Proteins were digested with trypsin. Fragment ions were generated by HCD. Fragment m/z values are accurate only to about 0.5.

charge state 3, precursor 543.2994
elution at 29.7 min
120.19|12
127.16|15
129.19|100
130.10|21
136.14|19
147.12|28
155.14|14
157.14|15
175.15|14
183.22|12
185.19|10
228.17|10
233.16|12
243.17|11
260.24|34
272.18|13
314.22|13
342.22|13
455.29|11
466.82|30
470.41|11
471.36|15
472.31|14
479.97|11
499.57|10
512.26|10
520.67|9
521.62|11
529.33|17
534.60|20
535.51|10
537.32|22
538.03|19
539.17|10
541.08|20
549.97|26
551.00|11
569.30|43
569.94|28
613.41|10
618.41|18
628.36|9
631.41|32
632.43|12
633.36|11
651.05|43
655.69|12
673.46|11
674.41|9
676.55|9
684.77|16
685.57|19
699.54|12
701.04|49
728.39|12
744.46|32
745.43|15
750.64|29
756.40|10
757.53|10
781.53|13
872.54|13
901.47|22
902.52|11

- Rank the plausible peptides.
  KVWDQVKASNPDLK
Assignment confidence: firm, 99%
Other contenders: -

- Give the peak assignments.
  147.12 [y1] | 260.24 [y2] | 673.46 [y6] | 744.46 [y7] | 872.54 [y8] | 701.04 [y12^2+] | 750.64 [y13^2+] | 228.17 [b2] | 529.33 [b4] | 756.40 [b6] | 129.19 [y1-H2O] | 455.29 [y4-NH3] | 569.30 [y5-NH3] | 512.26 [b4-NH3] | 745.43 [y7 isotope]

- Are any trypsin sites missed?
  2, C-terminal to K1 and K7.

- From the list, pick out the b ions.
  b2, b4 and b6.